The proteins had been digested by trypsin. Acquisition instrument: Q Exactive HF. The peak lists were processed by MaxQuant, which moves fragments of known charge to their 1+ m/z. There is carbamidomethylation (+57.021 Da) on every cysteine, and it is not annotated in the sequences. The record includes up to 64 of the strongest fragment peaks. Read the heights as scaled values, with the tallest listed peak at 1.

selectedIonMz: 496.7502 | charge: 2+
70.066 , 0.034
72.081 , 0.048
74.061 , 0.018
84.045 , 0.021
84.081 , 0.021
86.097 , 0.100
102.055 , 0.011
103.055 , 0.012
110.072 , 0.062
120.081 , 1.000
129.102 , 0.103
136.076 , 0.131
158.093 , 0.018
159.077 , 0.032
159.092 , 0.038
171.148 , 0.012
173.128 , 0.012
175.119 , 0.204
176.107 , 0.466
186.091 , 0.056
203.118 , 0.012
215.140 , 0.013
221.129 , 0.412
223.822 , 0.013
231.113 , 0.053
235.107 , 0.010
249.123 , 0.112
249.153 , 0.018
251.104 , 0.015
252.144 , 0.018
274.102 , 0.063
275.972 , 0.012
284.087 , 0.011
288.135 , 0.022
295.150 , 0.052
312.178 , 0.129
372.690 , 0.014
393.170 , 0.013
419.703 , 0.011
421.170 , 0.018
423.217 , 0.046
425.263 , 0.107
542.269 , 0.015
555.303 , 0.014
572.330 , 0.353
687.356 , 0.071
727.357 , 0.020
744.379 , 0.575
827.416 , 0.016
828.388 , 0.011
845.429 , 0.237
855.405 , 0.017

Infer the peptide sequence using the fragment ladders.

Precursor at m/z 496.7502 and 2+, hence neutral mass 991.486 Da.

From the C-terminus, the y series, with water plus one proton (19.018) as its origin:
y1 175.119: +156.101 = R
y2 312.178: +137.059 = H
y3 425.263: +113.085 = L/I
y4 572.330: +147.067 = F
y5 687.356: +115.026 = D
y6 744.379: +57.023 = G
y7 845.429: +101.050 = T
What is left from the last y ion to MH+: 147.06 = F

The b ions, taken from the N-terminus, build up from a proton (1.007):
b2 249.123: +248.116 = a gap consistent with F + T
b4 421.170: +172.047 = a gap consistent with D + G

The peptide comes out as FTGDFIHR, calculated mass 991.488 Da. The masses do not tell L from I, so that choice is not read from the ladders.

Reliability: 99%
Marked peaks: 74.061 = imm. T, 86.097 = imm. L/I, 110.072 = imm. H, 120.081 = imm. F, 158.093 = y1-NH3, 159.077 = internal-TG, 175.119 = y1, 221.129 = a2, 231.113 = b2-H2O, 249.123 = b2, 274.102 = internal-TGD, 288.135 = b3-H2O, 295.150 = y2-NH3, 312.178 = y2, 372.690 = y6^2, 421.170 = b4, 423.217 = y7^2, 425.263 = y3, 555.303 = y4-NH3, 572.330 = y4, 687.356 = y5, 727.357 = y6-NH3, 744.379 = y6, 827.416 = y7-H2O, 845.429 = y7